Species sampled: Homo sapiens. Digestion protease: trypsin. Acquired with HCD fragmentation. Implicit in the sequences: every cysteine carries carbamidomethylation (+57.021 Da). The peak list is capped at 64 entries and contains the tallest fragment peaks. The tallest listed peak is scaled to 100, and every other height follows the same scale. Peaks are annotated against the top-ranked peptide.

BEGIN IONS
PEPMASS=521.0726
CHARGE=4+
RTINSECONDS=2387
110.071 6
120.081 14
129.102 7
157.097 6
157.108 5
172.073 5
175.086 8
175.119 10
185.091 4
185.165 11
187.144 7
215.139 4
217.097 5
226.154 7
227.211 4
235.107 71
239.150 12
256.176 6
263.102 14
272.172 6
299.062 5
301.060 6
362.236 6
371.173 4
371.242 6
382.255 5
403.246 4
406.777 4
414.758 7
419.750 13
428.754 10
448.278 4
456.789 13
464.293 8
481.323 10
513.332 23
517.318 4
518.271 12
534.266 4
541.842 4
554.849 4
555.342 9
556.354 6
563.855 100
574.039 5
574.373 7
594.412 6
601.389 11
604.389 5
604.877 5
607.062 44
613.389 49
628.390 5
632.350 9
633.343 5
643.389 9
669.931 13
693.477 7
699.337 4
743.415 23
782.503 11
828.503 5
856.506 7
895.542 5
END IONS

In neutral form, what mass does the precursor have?
The expression (m/z − 1.00728) × 4 evaluates to 2080.261 Da.

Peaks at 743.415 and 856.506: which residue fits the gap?
That is a gap of 113.091, so it matches leucine or isoleucine (L/I) (residue mass 113.084).

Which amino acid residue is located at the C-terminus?
R = arginine.

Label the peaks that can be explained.
120.081 immonium F | 129.102 internal-GV-28 | 157.097 internal-GV | 157.108 y1-18 | 175.119 y1 | 187.144 internal-TI-28 | 215.139 internal-TI | 226.154 internal-PK | 235.107 a2 | 256.176 internal-VR | 263.102 b2 | 272.172 y2 | 382.255 y3-18 | 403.246 internal-FVR | 419.750 b7-18^2 | 428.754 b7^2 | 448.278 y8-17^2 | 456.789 y8^2 | 481.323 y4-18 | 513.332 y9^2 | 518.271 b4 | 554.849 y10-18^2 | 555.342 y10-17^2 | 556.354 y5 | 563.855 y10^2 | 574.039 y15^3 | 574.373 y15^3 M+1 | 604.389 y11-18^2 | 604.877 y11-17^2 | 607.062 y16^3 | 613.389 y11^2 | 643.389 y6 | 669.931 y12^2 | 743.415 b6 | 782.503 y14^2 | 828.503 a7 | 856.506 b7 | 895.542 y8-17

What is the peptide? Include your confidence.
1. DFVRPKLVTIIRSGVKPR - 99%

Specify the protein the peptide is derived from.
Neuronal migration protein doublecortin (DCX, O43602), residues 175 to 192.